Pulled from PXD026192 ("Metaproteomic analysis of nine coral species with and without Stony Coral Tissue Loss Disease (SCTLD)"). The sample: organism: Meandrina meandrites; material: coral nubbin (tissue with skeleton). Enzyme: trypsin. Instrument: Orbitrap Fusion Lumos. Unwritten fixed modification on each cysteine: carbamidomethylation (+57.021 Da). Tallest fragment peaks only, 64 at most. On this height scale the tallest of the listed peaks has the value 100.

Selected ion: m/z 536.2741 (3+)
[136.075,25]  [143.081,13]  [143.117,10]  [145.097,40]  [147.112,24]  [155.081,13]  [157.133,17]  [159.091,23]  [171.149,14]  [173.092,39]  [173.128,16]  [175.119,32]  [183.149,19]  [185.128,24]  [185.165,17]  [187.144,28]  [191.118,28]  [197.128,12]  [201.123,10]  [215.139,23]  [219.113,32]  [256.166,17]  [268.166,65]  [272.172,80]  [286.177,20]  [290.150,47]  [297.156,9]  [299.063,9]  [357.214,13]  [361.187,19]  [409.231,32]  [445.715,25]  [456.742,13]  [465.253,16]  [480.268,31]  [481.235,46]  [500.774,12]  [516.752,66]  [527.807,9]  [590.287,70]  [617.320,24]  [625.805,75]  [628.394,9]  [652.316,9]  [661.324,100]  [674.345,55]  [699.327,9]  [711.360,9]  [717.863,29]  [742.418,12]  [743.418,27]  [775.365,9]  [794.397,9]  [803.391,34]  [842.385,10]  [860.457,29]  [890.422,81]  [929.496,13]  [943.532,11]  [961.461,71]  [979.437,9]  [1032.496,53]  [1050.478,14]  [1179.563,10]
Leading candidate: ATIAAFAASEGHAHPR
Confidence: secure
Could also be: none in contention
Mods: none; Error: -0.4 ppm
Labelled peaks:
  175.119 y1
  272.172 y2
  409.231 y3
  480.268 y4
  674.345 y6
  803.391 y7
  890.422 y8
  445.715 y8²⁺
  961.461 y9
  481.235 y9²⁺
  1032.496 y10
  516.752 y10²⁺
  1179.563 y11
  590.287 y11²⁺
  625.805 y12²⁺
  661.324 y13²⁺
  717.863 y14²⁺
  173.092 b2
  286.177 b3
  357.214 b4
  652.316 y13-H2O²⁺
  155.081 b2-H2O
  268.166 b3-H2O
  145.097 a2
  143.081 internal AA
  157.133 internal IA-CO
  185.128 internal IA
  187.144 internal TI-CO
  191.118 internal AF-CO
  197.128 internal TI-H2O
  215.139 internal TI
  219.113 internal AF
  256.166 internal IAA
  290.150 internal AAF
  361.187 internal AAFA